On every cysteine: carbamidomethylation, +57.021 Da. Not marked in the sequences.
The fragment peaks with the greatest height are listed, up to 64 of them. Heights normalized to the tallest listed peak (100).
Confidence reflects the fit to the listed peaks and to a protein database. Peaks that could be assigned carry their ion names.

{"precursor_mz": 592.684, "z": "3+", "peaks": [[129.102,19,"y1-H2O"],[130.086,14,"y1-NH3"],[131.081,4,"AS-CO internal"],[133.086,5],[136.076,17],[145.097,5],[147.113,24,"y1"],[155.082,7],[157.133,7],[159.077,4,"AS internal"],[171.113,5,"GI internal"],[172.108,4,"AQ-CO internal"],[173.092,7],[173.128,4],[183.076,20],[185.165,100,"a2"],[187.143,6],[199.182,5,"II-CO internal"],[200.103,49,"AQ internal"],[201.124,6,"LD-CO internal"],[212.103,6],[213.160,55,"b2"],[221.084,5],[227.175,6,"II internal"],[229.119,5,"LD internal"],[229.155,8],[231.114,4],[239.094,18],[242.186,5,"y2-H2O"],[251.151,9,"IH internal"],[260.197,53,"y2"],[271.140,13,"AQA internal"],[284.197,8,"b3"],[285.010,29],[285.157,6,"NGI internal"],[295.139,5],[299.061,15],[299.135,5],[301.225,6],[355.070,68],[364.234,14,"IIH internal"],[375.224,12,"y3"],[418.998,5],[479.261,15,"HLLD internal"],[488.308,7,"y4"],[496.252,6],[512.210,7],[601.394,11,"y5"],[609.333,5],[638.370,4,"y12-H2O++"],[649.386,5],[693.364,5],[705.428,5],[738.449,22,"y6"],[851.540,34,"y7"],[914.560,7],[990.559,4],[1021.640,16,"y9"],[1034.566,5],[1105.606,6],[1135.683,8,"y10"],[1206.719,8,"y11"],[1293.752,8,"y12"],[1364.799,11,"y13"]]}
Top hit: VLAQASANGIIHLLDLK
Reliability: 99%
Calculated monoisotopic mass: 1775.0305 Da | Backbone bonds with an ion: 14 of 16 | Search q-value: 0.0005 | From protein: Sperm-associated antigen 16 protein (Spag16, Q8K450) | Residues the ladder does not order: V1-L2, G9-I10

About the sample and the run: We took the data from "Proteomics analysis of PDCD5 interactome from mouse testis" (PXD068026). The sample originates from Mus musculus. Experimental condition: material: testis; genotype: wild type; extract: PDCD5 immunoprecipitate. The peptides come from proteins digested with trypsin. The instrument in this experiment was Q Exactive Plus. Fragments with a clear isotope pattern were recalculated as singly charged ions.